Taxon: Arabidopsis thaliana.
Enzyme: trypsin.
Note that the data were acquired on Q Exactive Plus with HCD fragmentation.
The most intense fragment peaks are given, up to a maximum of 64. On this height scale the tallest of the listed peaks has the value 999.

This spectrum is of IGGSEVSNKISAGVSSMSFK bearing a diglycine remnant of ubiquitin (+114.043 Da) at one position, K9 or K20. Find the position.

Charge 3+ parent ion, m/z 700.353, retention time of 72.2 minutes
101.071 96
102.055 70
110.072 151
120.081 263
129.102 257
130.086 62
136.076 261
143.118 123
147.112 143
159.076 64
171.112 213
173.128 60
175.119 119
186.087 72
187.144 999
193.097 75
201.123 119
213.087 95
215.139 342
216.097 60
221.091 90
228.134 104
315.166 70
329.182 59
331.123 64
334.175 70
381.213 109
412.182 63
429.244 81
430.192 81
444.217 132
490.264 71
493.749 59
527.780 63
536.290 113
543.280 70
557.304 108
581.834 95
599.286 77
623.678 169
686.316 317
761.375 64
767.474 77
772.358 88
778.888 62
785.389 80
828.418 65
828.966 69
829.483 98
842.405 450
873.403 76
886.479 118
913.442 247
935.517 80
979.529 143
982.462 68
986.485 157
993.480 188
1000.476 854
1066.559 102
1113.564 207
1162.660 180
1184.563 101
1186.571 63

Localization to K9 is in line with y6 at 686.316, y8 at 842.405 and y10 at 1000.476; localization to K20 is not. The modification is on K9: IGGSEVSNK[+114.0429]ISAGVSSMSFK.

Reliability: 0.99
Peak labels: 1000.476: y10, 842.405: y8, 686.316: y6, 120.081: imm(F), 129.102: y1-H2O, 913.442: y9, 171.112: b2, 1113.564: y11, 993.480: y19++, 986.485: b9, 147.112: y1, 444.217: SNK[+114.0429] internal, 143.118: a2, 201.123: IS internal, 381.213: y3, 557.304: SNK[+114.0429]I internal, 228.134: b3, 430.192: EVSN internal, 785.389: y7, 599.286: y5, 102.055: imm(E), 543.280: b6, 315.166: b4, 982.462: y10-H2O, 828.418: y15++, 331.123: GGSE internal, 159.076: SA internal, 778.888: y14++, 130.086: y1-NH3, 216.097: SAG internal, 173.128: IS-CO internal, 329.182: ISAG internal, 493.749: b9++